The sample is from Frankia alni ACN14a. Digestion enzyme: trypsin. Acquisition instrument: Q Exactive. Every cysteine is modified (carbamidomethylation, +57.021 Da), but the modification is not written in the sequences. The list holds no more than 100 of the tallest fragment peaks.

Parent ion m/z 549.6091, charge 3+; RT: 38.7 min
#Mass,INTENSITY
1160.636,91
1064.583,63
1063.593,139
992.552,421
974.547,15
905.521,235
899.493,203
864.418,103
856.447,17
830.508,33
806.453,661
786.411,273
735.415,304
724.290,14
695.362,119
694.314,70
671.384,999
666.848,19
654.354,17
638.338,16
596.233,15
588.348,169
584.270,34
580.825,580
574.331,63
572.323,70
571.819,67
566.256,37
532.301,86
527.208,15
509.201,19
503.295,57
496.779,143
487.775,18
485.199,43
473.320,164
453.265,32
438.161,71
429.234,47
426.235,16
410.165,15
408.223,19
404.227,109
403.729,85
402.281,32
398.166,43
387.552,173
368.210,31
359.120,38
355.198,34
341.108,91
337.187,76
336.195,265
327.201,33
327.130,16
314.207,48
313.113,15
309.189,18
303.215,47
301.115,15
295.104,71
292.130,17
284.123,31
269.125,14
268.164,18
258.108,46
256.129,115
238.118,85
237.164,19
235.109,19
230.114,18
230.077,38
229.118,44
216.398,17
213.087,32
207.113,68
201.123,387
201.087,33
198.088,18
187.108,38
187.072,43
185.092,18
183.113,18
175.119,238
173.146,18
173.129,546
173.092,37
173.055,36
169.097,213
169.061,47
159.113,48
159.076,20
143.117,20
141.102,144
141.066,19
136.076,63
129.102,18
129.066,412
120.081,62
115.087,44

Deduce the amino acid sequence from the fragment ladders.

Precursor (3+) at m/z 549.6091: neutral mass 1645.805 Da.

y ladder from the C-terminus, baseline water + proton = 19.018:
y1 175.119: +156.101 = R
y2 303.215: +128.096 = K
y3 402.281: +99.066 = V
y4 473.320: +71.039 = A
y5 588.348: +115.028 = D
y6 735.415: +147.067 = F
y7 806.453: +71.038 = A
y8 905.521: +99.068 = V
y9 992.552: +87.031 = S
y10 1063.593: +71.041 = A
y11 1160.636: +97.043 = P
Interval from the last y ion to the full peptide (MH+): 486.18 = an unassigned stretch

Take a proton (1.007) as the start and read the b series from the N-terminus:
b? 129.066: +128.059 = a mass that would fit Q, or A + G
b? 258.108: +129.042 = E

Between the cleavages of b 258.108 and y 1160.636, by the precursor mass: 229.08 = a mass that would fit D + N

These steps get as far as {128.059}E{229.08}PASVAFDAVKR, leaving the gaps open.

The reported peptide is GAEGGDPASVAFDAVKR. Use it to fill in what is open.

128.059 Da is GA, whose residues add up to 128.059.
229.08 Da is GGD, whose residues add up to 229.070.
Calculated mass 1645.806 Da; observed 1645.805 Da.

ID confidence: 0.99
Identified fragments: 120.08 Imm-F; 129.07 b2+; 141.07 internal AS-H2O; 141.10 internal PA-CO; 159.08 internal AS; 159.11 internal SV-CO; 169.06 internal EG-H2O; 169.10 internal PA; 173.06 internal GD; 173.09 internal AE-CO; 175.12 y1+; 185.09 internal DP-CO; 187.07 internal EG; 187.11 internal SV; 201.09 internal AE; 213.09 internal DP; 230.08 internal GGD; 230.11 a3+; 237.16 y4++; 238.12 internal PAS-H2O; 256.13 internal PAS; 258.11 b3+; 284.12 internal DPA; 303.22 y2+; 327.13 internal GGDP; 355.20 internal PASV; 359.12 internal EGGD; 368.21 y6++; 402.28 y3+; 403.73 y7++; 426.24 internal PASVA; 453.27 y8++; 473.32 y4+; 487.78 y9-H2O++; 496.78 y9++; 532.30 y10++; 571.82 y11-H2O++; 572.32 y11-H2O++ isotope; 580.83 y11++; 588.35 y5+; 638.34 y12++; 666.85 y13++; 695.36 y14++; 724.29 b9-H2O+; 735.42 y6+; 806.45 y7+; 905.52 y8+; 974.55 y9-H2O+; 992.55 y9+; 1063.59 y10+; 1160.64 y11+